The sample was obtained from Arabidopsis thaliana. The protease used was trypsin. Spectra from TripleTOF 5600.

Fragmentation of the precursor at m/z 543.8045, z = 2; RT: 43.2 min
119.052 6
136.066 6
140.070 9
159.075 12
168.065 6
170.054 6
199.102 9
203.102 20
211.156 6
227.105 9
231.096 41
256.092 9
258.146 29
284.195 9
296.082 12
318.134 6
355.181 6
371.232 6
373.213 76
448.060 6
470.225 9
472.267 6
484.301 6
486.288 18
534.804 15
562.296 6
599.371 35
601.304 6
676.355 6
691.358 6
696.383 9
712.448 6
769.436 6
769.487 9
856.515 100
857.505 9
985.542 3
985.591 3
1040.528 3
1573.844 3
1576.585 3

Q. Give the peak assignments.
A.
856.515	y8+
373.213	y3+
231.096	b2+
599.371	y5+
258.146	y2-H2O+
203.102	a2+
486.288	y4+
534.804	prec-H2O++
284.195	internal-GIL
470.225	b5-H2O+
696.383	b7-H2O+
769.487	y7+
318.134	b3+
601.304	b6+
712.448	y6+
985.542	y9+

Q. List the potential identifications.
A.
- TESGILLPEK: very strong, 99%